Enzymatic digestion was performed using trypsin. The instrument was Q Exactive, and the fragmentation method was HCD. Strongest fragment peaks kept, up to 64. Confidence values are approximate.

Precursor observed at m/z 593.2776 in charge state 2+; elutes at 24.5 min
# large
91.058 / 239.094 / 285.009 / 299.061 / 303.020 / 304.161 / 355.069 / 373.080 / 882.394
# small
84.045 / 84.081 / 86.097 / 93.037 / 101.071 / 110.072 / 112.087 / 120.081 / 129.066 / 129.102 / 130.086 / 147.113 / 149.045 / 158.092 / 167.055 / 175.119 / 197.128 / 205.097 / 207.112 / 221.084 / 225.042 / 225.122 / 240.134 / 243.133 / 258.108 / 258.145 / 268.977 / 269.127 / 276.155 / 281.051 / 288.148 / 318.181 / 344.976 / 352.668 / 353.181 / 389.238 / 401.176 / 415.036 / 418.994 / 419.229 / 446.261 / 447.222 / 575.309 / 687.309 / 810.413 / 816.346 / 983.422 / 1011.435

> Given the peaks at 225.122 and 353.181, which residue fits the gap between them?
The gap comes to 128.059. The residue that fits is glutamine (Q), residue mass 128.059.

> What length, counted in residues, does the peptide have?
Residues: 9.

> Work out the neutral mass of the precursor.
A neutral mass of 1184.541 Da follows from (m/z − 1.00728) × 2.

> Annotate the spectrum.
a1: 84.045
imm L/I: 86.097
imm Q: 101.071
imm R-NH3: 112.087
y1-NH3: 158.092
y1: 175.119
a2: 197.128
b2-H2O: 207.112
b2: 225.122
y4^2: 288.148
y2: 304.161
y5^2: 352.668
b3: 353.181
y3-H2O: 401.176
y5-NH3: 687.309
y6-NH3: 816.346
b7: 882.394
b8: 1011.435

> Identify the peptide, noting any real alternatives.
[Gln->pyro-Glu]-QIQEERDER (confidence 99%)